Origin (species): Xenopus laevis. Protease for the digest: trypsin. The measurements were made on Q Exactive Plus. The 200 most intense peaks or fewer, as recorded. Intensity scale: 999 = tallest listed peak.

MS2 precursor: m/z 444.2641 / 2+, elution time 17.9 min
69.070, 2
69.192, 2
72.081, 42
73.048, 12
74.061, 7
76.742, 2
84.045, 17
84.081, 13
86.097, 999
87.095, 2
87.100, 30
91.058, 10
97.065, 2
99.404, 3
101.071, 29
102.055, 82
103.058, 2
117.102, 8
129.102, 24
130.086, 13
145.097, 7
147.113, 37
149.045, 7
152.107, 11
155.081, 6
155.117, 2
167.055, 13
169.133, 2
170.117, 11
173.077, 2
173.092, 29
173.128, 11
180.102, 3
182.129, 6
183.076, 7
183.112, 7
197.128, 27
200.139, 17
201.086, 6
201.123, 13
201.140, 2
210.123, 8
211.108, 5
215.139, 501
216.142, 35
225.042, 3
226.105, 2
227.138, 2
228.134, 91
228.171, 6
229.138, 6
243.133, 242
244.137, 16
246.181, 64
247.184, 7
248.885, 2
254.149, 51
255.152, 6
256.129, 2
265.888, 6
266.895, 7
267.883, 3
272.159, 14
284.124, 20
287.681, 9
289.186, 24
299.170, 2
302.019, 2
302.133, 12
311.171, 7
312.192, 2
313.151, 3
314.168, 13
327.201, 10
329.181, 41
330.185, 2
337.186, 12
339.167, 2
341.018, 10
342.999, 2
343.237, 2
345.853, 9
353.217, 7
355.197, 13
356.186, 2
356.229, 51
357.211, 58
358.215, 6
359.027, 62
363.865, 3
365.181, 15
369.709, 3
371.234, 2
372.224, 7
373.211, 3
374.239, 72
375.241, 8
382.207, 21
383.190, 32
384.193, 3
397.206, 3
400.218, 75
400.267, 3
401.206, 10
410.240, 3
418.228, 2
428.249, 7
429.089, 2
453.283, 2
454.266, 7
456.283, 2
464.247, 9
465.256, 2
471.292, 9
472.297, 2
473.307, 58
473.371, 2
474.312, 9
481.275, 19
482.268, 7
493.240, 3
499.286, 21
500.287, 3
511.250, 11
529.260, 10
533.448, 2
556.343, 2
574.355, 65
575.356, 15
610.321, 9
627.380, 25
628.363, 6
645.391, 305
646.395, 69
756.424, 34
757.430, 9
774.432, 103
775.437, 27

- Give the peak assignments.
  147.113  y(1) +K
246.181  y(2) +V
374.239  y(3) +Q
473.307  y(4) +V
574.355  y(5) +T
287.681  y(5)++
645.391  y(6) +A
774.432  y(7) +E
243.133  b(2) +LE
314.168  b(3) +A
129.102  y(1)-H2O
130.086  y(1)-NH3
228.171  y(2)-H2O
356.229  y(3)-H2O
357.211  y(3)-NH3
456.283  y(4)-NH3
556.343  y(5)-H2O
627.380  y(6)-H2O
628.363  y(6)-NH3
756.424  y(7)-H2O
397.206  b(4)-H2O
215.139  a(2)
145.097  internal-AT-CO
155.081  internal-AT-H2O
173.092  internal-AT
173.128  internal-TV-CO
183.076  internal-EA-H2O
183.112  internal-TV-H2O
200.139  internal-VQ-CO
201.086  internal-EA
201.123  internal-TV
228.134  internal-VQ
254.149  internal-ATV-H2O
272.159  internal-ATV
284.124  internal-EAT-H2O
302.133  internal-EAT
311.171  internal-TVQ-H2O
327.201  internal-VQV
329.181  internal-TVQ
400.218  internal-ATVQ
428.249  internal-TVQV
72.081  Imm-V
74.061  Imm-T
84.045  Imm-E-H2O
84.081  Imm-K-NH3
86.097  Imm-L/I
101.071  Imm-Q
102.055  Imm-E
87.100  Imm-L/I isotope
103.058  Imm-E isotope
201.140  internal-VQ-CO isotope
216.142  a(2) isotope
229.138  internal-VQ isotope
244.137  b(2) isotope
247.184  y(2) isotope
255.152  internal-ATV-H2O isotope
330.185  internal-TVQ isotope
358.215  y(3)-NH3 isotope
375.241  y(3) isotope
474.312  y(4) isotope
575.356  y(5) isotope
646.395  y(6) isotope
757.430  y(7)-H2O isotope
775.437  y(7) isotope

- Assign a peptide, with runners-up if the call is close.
  LEATVQVK
Assignment confidence: very high, 99%
Alternatives: none found

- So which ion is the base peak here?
  You are looking at Imm-L/I at m/z 86.097, which corresponds to the immonium ion of leucine or isoleucine.

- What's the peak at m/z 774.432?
  Identity of m/z 774.432: y(7) - the last 7 residues (EATVQVK), charge 1+.

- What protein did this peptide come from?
  Aminopeptidase (XELAEV_18043197mg, A0A974BW98), residues 114 to 121; it is shared, with other genes numbering 1.